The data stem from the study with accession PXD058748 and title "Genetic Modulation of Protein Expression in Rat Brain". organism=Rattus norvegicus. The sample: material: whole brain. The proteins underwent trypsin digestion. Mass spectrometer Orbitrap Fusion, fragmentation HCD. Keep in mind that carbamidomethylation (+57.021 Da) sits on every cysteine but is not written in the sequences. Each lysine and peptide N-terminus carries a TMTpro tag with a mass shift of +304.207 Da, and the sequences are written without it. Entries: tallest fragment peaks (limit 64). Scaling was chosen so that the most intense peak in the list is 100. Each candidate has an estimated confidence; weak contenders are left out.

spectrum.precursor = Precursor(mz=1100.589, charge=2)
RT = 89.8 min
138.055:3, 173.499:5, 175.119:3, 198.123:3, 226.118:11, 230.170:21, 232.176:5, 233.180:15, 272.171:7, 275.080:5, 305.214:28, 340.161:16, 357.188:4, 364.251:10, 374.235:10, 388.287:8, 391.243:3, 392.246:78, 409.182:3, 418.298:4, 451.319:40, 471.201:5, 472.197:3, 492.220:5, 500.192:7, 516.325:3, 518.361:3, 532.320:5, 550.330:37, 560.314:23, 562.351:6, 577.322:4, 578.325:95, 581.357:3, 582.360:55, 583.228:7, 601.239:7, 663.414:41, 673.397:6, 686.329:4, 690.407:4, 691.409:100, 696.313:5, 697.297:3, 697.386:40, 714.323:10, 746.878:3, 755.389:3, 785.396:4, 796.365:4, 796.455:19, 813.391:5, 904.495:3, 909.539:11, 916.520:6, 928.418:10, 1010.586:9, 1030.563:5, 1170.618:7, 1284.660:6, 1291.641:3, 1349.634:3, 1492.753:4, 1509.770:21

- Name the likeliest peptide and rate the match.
  SWLPQNCTLVDMK, near certain

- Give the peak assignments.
    198.123 internal PQ-CO
  226.118 internal PQ
  275.080 internal NC
  305.214 intact tag
  340.161 internal PQN
  364.251 a1+
  392.246 b1+
  451.319 y1+
  500.192 internal PQNC
  550.330 a2+
  560.314 b2-H2O+
  578.325 b2+
  582.360 y2+
  601.239 internal PQNCT
  663.414 a3+
  673.397 b3-H2O+
  691.409 b3+
  697.386 y3+
  714.323 internal PQNCTL
  746.878 y10-NH3++
  755.389 y10++
  796.455 y4+
  909.539 y5+
  916.520 b5+
  1010.586 y6+
  1030.563 b6+
  1170.618 y7+
  1284.660 y8+
  1291.641 b8+
  1492.753 y10-NH3+
  1509.770 y10+

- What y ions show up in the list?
  y1, y2, y3, y4, y5, y6, y7, y8 and y10.

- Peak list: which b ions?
  b1, b2, b3, b5, b6 and b8.

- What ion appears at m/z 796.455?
  That peak, m/z 796.455, is y4+: the last 4 residues (VDMK), charge 1+.